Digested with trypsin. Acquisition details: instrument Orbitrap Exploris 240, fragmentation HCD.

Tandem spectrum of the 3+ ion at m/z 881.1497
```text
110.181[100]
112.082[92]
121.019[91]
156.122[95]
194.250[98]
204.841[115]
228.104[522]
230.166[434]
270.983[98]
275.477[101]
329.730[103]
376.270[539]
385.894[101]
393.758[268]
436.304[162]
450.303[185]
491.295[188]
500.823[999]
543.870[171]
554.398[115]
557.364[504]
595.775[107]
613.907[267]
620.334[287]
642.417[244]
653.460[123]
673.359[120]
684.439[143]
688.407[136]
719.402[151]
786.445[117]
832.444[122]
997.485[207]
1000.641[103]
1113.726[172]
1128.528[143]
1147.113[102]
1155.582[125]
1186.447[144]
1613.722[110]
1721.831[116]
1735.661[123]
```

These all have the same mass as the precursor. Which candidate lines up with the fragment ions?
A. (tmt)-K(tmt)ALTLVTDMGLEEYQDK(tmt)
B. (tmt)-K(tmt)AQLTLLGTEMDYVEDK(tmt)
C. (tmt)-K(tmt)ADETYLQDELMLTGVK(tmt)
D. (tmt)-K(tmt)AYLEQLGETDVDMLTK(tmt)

B = (tmt)-K(tmt)AQLTLLGTEMDYVEDK(tmt). Count the b and y ions that match: 3 for A, 15 for B, 2 for C and 2 for D.

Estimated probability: 99%
Annotated peaks:
cleaved tag	230.166
b2^2+	329.730
y1	376.270
b3^2+	393.758
b4^2+	450.303
y2	491.295
b5^2+	500.823
b6^2+	557.364
b7^2+	613.907
y3	620.334
b8^2+	642.417
y4	719.402
y6	997.485
b5	1000.641
b6	1113.726
y7	1128.528